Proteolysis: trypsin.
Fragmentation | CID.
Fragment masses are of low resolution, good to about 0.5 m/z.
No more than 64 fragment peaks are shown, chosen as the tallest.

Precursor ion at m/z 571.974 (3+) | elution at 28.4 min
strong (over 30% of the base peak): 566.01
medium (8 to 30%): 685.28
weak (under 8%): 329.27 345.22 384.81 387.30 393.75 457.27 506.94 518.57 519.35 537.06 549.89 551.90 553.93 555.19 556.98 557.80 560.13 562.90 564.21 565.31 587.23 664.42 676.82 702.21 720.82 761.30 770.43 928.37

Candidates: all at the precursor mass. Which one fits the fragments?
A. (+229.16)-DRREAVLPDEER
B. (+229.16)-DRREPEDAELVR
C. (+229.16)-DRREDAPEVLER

B
Matched b and y ions per candidate: 6 for A, 13 for B and 6 for C.

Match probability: 0.99
Peak identities:
* 587.23 = y5
* 928.37 = y8
* 345.22 = b1
* 329.27 = b3^2
* 564.21 = b7^2
* 770.43 = b11^2
* 555.19 = b7-H2O^2
* 685.28 = y11^2 or y6-NH3
* 566.01 = p-H2O^3